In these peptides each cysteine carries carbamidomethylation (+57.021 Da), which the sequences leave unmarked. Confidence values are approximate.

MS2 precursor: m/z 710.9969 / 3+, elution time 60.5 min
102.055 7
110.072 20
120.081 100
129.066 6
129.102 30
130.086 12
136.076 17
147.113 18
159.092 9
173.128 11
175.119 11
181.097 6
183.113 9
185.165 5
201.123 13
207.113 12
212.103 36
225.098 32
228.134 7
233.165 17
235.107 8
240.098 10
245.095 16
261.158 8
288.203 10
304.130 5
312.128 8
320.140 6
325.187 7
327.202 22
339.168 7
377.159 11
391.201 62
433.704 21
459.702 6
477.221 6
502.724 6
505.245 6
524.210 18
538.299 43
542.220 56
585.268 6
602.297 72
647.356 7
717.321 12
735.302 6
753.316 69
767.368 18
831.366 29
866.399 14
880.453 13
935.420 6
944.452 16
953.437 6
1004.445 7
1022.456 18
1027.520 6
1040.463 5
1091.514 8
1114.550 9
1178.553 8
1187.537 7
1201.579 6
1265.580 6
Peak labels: 147.11 -> y1, 391.20 -> y3, 505.25 -> y4, 602.30 -> y5, 717.32 -> y6, 831.37 -> y7, 944.45 -> y8, 1091.51 -> y9, 1178.55 -> y10, 1265.58 -> y11, 225.10 -> b2, 312.13 -> b3, 542.22 -> b5, 320.14 -> b6++, 753.32 -> b7, 377.16 -> b7++, 866.40 -> b8, 433.70 -> b8++, 953.44 -> b9, 477.22 -> b9++, 1040.46 -> b10, 1187.54 -> b11, 129.10 -> y1-H2O, 130.09 -> y1-NH3, 327.20 -> y3-CH4SO, 538.30 -> y5-CH4SO, 585.27 -> y5-NH3, 767.37 -> y7-CH4SO, 880.45 -> y8-CH4SO, 1027.52 -> y9-CH4SO, 1114.55 -> y10-CH4SO, 1201.58 -> y11-CH4SO, 524.21 -> b5-H2O, 735.30 -> b7-H2O, 935.42 -> b9-H2O, 173.13 -> internal LS-CO, 183.11 -> internal LS-H2O, 201.12 -> internal LS, 207.11 -> internal SF-CO, 212.10 -> internal PN, 228.13 -> internal NL, 233.17 -> internal FL-CO, 235.11 -> internal SF, 245.10 -> internal PM[Oxidation], 261.16 -> internal FL, 325.19 -> internal PNL, 102.06 -> E immonium, 110.07 -> H immonium, 120.08 -> F immonium
Ranking:
- SHSTEPNLSSFLNDPNPM[Oxidation]K	99%
Mods: oxidation on M18 | Molecular formula: C90H139N25O33S | Calculated mass: 2129.9688 Da | Error: +0.0 ppm | Share of listed intensity explained: 88% | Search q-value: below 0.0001 | Protein match: LIM and calponin homology domains-containing protein 1 (LIMCH1, Q9UPQ0) | Taxon: Homo sapiens | Residues the ladder does not order: S1-H2, T4-E5, P17-M18

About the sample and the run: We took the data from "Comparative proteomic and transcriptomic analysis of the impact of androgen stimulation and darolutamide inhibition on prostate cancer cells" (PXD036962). Species of origin: Homo sapiens. Recorded for this sample: strain: VCaP; material: prostate cancer cell line. Protein cleavage by trypsin. Setup: Q Exactive Plus, HCD.